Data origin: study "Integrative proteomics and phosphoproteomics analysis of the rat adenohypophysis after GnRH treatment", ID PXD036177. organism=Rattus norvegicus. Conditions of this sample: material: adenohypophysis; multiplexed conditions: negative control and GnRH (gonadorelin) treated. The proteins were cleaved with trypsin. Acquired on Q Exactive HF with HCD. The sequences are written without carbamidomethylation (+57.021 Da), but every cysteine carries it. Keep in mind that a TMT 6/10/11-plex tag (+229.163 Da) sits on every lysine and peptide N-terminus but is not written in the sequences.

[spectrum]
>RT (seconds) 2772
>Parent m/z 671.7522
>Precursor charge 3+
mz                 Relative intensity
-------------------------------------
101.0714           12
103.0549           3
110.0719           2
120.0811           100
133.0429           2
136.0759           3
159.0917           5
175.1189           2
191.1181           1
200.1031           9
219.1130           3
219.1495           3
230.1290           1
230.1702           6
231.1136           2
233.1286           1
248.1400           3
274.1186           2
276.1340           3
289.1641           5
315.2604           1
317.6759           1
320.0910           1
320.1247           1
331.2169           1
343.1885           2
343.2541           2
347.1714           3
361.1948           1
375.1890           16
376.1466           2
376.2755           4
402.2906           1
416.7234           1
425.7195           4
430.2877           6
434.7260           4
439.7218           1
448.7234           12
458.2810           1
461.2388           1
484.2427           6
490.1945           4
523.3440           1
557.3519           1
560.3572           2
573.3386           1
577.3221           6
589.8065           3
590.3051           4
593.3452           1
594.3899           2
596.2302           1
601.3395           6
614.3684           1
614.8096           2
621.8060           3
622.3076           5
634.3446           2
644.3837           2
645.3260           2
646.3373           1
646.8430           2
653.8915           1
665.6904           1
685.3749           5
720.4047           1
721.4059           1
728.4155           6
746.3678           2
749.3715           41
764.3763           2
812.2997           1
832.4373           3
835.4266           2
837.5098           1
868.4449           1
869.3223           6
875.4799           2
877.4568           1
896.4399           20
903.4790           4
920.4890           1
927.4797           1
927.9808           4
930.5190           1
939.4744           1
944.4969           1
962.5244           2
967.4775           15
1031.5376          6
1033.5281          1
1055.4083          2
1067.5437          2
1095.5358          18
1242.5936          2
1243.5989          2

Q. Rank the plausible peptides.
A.
  LKQETTFLAFK (confidence 0.98)

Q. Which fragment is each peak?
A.
* 120.0811 = immonium F
* 101.0714 = immonium Q
* 230.1702 = cleaved tag
* 376.2755 = y1
* 343.2541 = b1
* 837.5098 = y5-NH3
* 593.3452 = y8++
* 653.8915 = b7++
* 315.2604 = a1
* 523.3440 = y2

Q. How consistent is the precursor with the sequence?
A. The calculated m/z equals 671.7499; accordingly, the error equals +3.4 ppm.